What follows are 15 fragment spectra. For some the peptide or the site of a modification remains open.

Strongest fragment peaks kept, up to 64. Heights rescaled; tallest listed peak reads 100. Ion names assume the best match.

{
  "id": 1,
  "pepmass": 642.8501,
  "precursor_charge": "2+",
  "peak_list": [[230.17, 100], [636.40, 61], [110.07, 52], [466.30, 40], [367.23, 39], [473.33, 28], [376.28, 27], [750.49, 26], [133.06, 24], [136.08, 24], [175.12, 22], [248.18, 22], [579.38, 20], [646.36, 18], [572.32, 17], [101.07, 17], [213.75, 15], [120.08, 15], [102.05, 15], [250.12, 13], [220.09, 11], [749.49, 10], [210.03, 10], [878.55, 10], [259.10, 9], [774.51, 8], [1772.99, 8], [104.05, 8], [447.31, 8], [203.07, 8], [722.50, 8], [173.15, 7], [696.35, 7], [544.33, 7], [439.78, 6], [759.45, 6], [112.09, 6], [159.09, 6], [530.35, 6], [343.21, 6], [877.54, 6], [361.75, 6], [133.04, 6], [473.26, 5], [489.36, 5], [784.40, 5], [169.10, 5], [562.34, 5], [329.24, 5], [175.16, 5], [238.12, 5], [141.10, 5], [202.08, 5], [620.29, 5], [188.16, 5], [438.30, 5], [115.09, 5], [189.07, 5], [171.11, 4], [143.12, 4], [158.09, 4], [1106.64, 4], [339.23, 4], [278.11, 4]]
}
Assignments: y1 (133.06), y2 (220.09), b1 (367.23), b2 (466.30), b3 (579.38), b4 (636.40), b5 (749.49), b6 (877.54), y2-H2O (202.08), y2-NH3 (203.07), y3-H2O (259.10), a1 (339.23), a2 (438.30), immonium Q (101.07), immonium M (104.05), immonium H (110.07), intact tag (230.17)
Sequence: (tmt)-HVIGLQMGSN
Confidence: high
Other contenders: n/a

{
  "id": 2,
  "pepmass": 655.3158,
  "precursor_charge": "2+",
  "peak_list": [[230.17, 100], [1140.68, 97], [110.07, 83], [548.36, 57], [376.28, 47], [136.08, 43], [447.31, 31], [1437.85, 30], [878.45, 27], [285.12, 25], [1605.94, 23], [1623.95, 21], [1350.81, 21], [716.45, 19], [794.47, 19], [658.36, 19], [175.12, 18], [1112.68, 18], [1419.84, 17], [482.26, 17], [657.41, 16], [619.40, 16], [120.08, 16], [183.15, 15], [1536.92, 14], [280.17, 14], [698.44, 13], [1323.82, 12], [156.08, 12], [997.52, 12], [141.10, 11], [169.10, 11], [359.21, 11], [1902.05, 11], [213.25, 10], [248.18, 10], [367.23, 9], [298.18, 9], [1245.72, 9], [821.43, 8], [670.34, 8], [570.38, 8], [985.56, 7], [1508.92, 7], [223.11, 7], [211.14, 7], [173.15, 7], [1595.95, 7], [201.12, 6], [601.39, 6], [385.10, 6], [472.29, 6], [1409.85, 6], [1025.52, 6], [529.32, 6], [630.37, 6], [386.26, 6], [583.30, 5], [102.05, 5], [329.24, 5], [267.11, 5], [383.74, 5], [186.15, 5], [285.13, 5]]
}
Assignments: y2 (285.12), b1 (359.21), b2 (472.29), b3 (529.32), b4 (658.36), b5 (821.43), b6 (878.45), b7 (1025.52), y2-H2O (267.11), a4 (630.37), a7 (997.52), immonium E (102.05), immonium H (110.07), immonium F (120.08), immonium Y (136.08), intact tag (230.17)
Sequence: (tmt)-ELGEYGFHE
Confidence: fairly high
Other contenders: n/a

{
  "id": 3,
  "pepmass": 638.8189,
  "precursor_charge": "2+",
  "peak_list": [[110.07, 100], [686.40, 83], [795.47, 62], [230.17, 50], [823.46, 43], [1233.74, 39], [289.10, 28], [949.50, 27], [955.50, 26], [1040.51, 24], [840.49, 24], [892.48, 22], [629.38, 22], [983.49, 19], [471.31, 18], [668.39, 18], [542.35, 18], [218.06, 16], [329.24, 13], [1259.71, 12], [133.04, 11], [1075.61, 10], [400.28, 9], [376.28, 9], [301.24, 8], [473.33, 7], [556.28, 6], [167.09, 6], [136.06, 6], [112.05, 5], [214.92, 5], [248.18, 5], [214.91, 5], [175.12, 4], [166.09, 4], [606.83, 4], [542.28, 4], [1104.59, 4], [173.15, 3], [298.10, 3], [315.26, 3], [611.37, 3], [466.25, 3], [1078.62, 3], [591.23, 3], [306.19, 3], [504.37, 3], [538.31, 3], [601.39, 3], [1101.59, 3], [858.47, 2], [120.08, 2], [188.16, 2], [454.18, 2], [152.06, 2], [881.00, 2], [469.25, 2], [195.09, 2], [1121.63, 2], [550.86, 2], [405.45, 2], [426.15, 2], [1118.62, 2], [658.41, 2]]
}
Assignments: y1 (166.09), y4 (454.18), y5 (591.23), b1 (329.24), b2 (400.28), b3 (471.31), b4 (542.35), b5 (629.38), b6 (686.40), b7 (823.46), b8 (983.49), b9 (1040.51), b10^2 (556.28), b5-H2O (611.37), b6-H2O (668.39), a1 (301.24), a5 (601.39), a6 (658.41), a7 (795.47), a8 (955.50), int GH-CO (167.09), int GH (195.09), int C(cam)G (218.06), int C(cam)GA (289.10), int HC(cam) (298.10), int HC(cam)GA (426.15), immonium H (110.07), immonium F (120.08), immonium C(cam) (133.04), intact tag (230.17)
Sequence: (tmt)-VAAASGHC(cam)GAF
Confidence: high
Other contenders: n/a

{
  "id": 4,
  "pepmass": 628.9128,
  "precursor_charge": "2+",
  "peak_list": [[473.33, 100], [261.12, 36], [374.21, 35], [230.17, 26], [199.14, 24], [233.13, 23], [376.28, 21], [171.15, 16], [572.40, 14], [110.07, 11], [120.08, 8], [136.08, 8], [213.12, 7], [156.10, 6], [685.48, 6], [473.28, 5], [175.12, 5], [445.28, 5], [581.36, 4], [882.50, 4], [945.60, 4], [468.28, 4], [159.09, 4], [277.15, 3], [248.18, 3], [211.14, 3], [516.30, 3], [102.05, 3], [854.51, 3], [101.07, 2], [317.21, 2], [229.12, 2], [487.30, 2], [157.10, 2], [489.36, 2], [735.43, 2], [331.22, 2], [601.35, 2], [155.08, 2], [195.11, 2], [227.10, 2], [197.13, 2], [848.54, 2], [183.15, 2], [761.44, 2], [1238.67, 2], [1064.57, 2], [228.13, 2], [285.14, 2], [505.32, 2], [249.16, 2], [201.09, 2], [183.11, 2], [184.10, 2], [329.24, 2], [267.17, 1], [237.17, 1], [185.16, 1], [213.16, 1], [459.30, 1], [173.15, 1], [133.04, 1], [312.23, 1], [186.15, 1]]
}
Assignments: y1 (376.28), y2 (473.33), y3 (572.40), y4 (685.48), y5 (848.54), y6 (945.60), b2 (199.14), b3 (312.23), a2 (171.15), int LP-CO (183.15), int VL-CO (185.16), int VP (197.13), int LP (211.14), int VL (213.16), int PY-CO (233.13), int YL-CO (249.16), int PY (261.12), int YL (277.15), int LPY (374.21), int VLPY (473.28), immonium Y (136.08), intact tag (230.17)
Sequence: VVLPYLVPK(tmt)
Confidence: high
Other contenders: n/a

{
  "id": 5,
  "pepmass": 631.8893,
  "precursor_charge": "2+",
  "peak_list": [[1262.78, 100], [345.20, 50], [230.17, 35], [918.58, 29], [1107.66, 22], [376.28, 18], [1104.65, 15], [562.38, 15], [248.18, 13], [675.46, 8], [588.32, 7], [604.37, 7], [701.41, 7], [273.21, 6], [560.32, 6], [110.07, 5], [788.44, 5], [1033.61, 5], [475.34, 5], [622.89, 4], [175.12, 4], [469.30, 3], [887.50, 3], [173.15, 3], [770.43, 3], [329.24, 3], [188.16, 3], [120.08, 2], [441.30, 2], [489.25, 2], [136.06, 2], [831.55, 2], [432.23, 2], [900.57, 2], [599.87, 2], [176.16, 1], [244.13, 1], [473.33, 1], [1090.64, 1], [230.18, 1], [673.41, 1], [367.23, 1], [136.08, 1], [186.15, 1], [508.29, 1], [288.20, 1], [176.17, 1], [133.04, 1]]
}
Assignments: y1 (376.28), y2 (475.34), y3 (562.38), y4 (675.46), y6 (831.55), y7 (918.58), b1 (345.20), b2 (432.23), b3 (489.25), b4 (588.32), b5 (701.41), b6 (788.44), b7 (887.50), y7-H2O (900.57), b6-H2O (770.43), a4 (560.32), a5 (673.41), p-H2O^2 (622.89), p (1262.78), int SGV (244.13), intact tag (230.17)
Sequence: (tmt)-N(deam)SGVISVK(tmt)
Confidence: high
Other contenders: n/a

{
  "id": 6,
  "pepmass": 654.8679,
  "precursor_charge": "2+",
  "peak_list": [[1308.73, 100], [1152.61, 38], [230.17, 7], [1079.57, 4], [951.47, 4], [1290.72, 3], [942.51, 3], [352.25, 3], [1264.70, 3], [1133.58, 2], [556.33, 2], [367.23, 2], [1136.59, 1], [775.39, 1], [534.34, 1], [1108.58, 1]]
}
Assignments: y3 (534.34), y7 (942.51), b1 (367.23), b5 (775.39), p (1308.73), intact tag (230.17)
Sequence: (tmt)-HAVSEGTK(tmt), carrying a sodium ion in place of a proton (+21.982 Da) at an undetermined site
Confidence: low
Other contenders: n/a

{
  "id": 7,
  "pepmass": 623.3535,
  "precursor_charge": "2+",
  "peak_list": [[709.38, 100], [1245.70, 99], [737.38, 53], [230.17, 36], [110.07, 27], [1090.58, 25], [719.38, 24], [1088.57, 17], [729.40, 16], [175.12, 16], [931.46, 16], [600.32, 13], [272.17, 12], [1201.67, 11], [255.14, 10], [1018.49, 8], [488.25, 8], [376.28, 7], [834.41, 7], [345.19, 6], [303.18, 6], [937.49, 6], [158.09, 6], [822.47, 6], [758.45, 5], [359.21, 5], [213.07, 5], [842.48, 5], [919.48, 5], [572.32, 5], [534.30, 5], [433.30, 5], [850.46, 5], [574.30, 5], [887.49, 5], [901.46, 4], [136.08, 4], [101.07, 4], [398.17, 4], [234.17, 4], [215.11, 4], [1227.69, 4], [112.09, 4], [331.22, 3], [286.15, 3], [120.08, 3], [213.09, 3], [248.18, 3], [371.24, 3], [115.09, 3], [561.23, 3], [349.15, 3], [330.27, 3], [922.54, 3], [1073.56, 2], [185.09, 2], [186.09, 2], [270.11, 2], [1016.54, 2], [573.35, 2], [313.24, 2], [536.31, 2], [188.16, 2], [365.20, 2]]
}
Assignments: y1 (175.12), y3 (303.18), y7 (758.45), y8 (887.49), b1 (359.21), b2 (488.25), b4 (729.40), b5 (842.48), y1-NH3 (158.09), y2-NH3 (215.11), y3-NH3 (286.15), a1 (331.22), a3 (573.35), p (1245.70), immonium Q (101.07), immonium R-NH3 (112.09), intact tag (230.17)
Sequence: (tmt)-EELQITAGR
Confidence: fairly high
Other contenders: n/a

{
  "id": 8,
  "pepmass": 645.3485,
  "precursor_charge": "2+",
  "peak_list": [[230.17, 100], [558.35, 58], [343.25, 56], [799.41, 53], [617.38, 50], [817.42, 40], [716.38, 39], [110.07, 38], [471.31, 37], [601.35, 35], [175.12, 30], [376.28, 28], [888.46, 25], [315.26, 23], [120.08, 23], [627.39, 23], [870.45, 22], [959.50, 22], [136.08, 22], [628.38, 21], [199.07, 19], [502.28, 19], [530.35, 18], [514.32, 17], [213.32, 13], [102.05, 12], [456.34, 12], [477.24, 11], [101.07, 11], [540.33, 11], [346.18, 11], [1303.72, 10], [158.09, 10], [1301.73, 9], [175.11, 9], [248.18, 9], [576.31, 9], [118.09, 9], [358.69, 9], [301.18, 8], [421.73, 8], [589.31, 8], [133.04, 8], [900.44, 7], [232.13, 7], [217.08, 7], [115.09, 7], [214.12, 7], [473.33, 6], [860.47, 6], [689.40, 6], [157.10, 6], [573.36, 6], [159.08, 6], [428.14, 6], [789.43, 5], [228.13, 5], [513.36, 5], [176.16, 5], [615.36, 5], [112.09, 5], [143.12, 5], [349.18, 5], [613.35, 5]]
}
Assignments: y1 (118.09), y2 (175.11), y3 (232.13), b4 (502.28), b5 (601.35), b6 (716.38), b7 (817.42), b8 (888.46), b9 (959.50), y2-H2O (157.10), y3-H2O (214.12), b7-H2O (799.41), b8-H2O (870.45), a5 (573.36), a7 (789.43), a8 (860.47), int AVG (228.13), intact tag (230.17)
Sequence: (tmt)-GTGGVDTAAVGGV
Confidence: high
Other contenders: n/a

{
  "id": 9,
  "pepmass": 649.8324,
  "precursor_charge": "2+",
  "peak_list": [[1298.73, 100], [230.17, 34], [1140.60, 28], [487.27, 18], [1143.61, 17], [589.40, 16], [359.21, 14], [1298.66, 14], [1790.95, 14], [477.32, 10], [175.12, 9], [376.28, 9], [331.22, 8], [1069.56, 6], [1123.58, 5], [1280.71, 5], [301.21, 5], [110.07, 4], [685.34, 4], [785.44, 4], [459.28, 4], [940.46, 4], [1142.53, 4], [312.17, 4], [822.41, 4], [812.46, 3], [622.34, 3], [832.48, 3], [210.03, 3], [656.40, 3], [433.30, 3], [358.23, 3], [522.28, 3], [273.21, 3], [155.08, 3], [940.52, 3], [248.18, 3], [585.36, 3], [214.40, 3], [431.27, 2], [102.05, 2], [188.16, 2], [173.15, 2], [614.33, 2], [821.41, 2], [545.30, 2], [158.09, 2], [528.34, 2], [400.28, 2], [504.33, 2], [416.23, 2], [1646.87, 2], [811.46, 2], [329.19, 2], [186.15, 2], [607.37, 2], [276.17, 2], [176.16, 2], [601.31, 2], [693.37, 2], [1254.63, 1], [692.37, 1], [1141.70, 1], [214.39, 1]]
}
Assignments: y1 (175.12), y3 (329.19), y6 (614.33), b1 (359.21), b2 (522.28), b3 (685.34), y1-NH3 (158.09), y3-NH3 (312.17), a1 (331.22), p (1298.66), immonium E (102.05), intact tag (230.17)
Sequence: (tmt)-EYYPSTPGR
Confidence: low
Other contenders: n/a

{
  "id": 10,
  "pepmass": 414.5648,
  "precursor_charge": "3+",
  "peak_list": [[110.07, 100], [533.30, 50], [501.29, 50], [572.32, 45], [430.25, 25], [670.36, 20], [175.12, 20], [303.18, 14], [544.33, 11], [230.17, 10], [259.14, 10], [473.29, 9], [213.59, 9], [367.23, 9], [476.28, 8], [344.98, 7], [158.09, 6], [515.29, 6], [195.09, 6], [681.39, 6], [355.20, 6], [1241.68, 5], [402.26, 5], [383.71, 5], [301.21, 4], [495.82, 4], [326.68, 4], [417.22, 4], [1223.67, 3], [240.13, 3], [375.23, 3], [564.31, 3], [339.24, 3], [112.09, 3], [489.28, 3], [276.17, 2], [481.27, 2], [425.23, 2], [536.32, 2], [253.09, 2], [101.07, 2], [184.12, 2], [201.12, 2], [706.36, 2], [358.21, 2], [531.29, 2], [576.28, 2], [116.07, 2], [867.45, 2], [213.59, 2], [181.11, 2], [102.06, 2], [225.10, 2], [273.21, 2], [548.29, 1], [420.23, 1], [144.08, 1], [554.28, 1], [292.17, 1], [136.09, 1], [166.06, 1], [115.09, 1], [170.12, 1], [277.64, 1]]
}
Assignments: y1 (175.12), y2 (276.17), y3 (375.23), y4 (476.28), y5 (533.30), y6 (670.36), b1 (301.21), b2 (430.25), b3 (501.29), b4 (572.32), b5^2 (355.20), b6^2 (383.71), b7 (867.45), y1-NH3 (158.09), y2-NH3 (259.14), y3-NH3 (358.21), y5-H2O (515.29), y6-H2O^2 (326.68), b7-H2O^2 (425.23), a1 (273.21), a2 (402.26), a3 (473.29), a4 (544.33), p (1241.68), int HG (195.09), int TV (201.12), immonium E (102.06), immonium H (110.07), immonium R-NH3 (112.09), intact tag (230.17)
Sequence: (tmt)-AEAAHGTVTR
Confidence: high
Other contenders: n/a

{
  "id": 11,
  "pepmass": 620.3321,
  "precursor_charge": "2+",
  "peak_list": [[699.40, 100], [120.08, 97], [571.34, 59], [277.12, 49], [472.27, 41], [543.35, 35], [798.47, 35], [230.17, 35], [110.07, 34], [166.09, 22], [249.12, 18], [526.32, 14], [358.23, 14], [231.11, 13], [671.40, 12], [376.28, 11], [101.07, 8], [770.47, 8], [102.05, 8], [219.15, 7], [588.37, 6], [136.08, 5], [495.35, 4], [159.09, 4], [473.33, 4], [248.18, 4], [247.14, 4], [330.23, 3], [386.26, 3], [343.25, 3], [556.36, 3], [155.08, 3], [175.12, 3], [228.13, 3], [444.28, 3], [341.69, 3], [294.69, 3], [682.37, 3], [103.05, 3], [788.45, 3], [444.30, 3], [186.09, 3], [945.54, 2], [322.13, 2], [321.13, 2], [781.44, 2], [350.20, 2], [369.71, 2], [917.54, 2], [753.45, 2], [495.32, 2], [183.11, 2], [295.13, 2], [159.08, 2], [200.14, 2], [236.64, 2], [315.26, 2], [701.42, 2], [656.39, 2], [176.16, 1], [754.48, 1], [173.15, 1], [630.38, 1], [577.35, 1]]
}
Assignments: y1 (166.09), y2 (295.13), b1 (358.23), b2 (472.27), b3 (571.34), b4 (699.40), b5 (798.47), b6 (945.54), y2-H2O (277.12), b4-NH3 (682.37), b5-NH3 (781.44), a1 (330.23), a2 (444.28), a3 (543.35), a4 (671.40), a5 (770.47), a6 (917.54), int VQ-CO (200.14), int VF-CO (219.15), int VQ (228.13), int VF (247.14), immonium Q (101.07), immonium E (102.05), immonium F (120.08), intact tag (230.17)
Sequence: (tmt)-QNVQVFEF
Confidence: high
Other contenders: n/a

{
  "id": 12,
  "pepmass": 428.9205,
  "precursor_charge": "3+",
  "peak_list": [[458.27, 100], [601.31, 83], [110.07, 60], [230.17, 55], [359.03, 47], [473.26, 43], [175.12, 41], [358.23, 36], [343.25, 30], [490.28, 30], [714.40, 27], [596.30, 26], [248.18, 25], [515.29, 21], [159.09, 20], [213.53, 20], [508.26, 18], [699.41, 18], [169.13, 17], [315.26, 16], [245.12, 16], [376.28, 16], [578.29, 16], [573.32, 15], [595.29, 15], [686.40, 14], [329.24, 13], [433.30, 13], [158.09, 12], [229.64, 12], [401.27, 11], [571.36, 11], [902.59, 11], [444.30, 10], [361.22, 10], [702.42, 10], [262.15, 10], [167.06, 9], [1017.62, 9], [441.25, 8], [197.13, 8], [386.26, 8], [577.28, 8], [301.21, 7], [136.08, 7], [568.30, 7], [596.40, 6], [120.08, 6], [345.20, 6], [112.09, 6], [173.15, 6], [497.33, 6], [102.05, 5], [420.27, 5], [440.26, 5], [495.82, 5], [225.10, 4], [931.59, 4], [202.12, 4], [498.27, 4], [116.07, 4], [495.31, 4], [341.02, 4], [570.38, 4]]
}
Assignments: y1 (175.12), y2 (262.15), y3 (361.22), y4 (458.27), y4^2 (229.64), y5 (571.36), b1 (358.23), b2 (473.26), b3 (601.31), b4 (714.40), y1-NH3 (158.09), y2-NH3 (245.12), y4-H2O (440.26), y4-NH3 (441.25), a3 (573.32), a4 (686.40), immonium R-NH3 (112.09), intact tag (230.17)
Sequence: (tmt)-QDQLLPVSR
Confidence: high
Other contenders: n/a

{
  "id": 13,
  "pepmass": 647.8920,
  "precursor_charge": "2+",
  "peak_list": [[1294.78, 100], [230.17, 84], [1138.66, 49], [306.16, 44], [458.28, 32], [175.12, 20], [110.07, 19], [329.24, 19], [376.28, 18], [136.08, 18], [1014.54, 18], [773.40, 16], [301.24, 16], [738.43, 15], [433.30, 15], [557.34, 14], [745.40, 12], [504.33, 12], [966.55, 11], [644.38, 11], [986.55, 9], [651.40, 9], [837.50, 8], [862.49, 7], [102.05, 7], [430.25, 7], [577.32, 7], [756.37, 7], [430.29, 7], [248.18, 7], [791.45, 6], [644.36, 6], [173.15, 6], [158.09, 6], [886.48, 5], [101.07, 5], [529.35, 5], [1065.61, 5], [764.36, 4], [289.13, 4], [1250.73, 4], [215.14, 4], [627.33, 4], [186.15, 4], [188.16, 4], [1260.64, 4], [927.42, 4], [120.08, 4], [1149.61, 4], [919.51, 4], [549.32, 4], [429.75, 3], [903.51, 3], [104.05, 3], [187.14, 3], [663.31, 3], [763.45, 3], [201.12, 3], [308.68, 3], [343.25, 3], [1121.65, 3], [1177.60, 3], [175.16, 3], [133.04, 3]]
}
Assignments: y1 (376.28), y2 (433.30), y3 (504.33), y4 (651.40), y5 (738.43), y6 (837.50), y7 (966.55), b1 (329.24), b2 (458.28), b3 (557.34), b4 (644.38), b5 (791.45), b6 (862.49), b7 (919.51), a1 (301.24), a2 (430.29), a3 (529.35), a5 (763.45), p (1294.78), immonium E (102.05), immonium F (120.08), intact tag (230.17)
Sequence: (tmt)-VEVSFAGK(tmt)
Confidence: high
Other contenders: n/a

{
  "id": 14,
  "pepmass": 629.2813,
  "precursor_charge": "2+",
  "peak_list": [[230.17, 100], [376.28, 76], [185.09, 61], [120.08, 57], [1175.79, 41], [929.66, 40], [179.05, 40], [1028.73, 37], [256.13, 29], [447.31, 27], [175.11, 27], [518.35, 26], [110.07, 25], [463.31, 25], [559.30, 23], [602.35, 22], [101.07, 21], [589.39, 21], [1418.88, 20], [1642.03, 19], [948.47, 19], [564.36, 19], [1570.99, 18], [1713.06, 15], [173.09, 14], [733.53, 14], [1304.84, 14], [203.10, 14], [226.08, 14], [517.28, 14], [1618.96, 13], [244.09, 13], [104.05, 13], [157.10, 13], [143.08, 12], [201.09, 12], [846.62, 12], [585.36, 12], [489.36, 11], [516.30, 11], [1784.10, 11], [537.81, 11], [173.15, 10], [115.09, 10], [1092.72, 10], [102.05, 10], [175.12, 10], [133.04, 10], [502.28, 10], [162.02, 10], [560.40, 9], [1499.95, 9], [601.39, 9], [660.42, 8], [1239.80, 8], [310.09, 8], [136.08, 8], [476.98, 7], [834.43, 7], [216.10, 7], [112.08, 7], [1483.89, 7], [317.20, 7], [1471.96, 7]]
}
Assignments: y1 (179.05), y2 (310.09), b1 (317.20), b3 (502.28), b4 (559.30), b7 (834.43), b8 (948.47), immonium Q (101.07), immonium M (104.05), immonium F (120.08), immonium C(cam) (133.04), intact tag (230.17)
Sequence: (tmt)-SGQGAFGNMC(cam)
Confidence: fairly high
Other contenders: n/a

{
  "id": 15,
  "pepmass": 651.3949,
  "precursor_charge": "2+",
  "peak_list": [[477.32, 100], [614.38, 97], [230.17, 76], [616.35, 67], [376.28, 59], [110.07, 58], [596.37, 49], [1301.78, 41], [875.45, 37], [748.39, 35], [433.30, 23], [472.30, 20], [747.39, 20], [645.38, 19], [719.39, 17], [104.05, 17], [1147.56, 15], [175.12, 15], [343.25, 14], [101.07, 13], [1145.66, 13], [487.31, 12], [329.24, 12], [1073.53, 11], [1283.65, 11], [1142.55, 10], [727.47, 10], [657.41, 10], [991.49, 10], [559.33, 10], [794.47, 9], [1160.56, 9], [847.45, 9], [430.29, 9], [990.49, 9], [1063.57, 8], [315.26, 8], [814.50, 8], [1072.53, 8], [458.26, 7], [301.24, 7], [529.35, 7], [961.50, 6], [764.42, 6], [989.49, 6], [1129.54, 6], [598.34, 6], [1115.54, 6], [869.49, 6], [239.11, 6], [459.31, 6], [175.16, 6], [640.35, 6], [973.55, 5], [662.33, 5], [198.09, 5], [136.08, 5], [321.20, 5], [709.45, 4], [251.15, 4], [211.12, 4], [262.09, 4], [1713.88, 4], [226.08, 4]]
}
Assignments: y1 (376.28), y2 (433.30), y4 (645.38), y7 (973.55), b1 (329.24), b2 (430.29), b3 (529.35), b4 (657.41), b6 (869.49), a1 (301.24), p (1301.78), immonium Q (101.07), intact tag (230.17)
Sequence: (tmt)-VTVQPN(deam)GK(tmt)
Confidence: medium
Other contenders: n/a

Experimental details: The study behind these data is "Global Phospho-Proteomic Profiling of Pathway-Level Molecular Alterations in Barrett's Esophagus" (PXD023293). The analysed material came from Homo sapiens. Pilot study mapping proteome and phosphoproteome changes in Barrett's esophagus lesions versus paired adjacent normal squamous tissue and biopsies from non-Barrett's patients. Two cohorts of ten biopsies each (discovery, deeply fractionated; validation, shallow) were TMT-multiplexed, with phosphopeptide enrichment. Enzyme used for proteolysis: trypsin. The mass spectrometer used for acquisition was Q Exactive HF-X. Where isotope peaks gave a fragment's charge, it was converted to its singly charged m/z.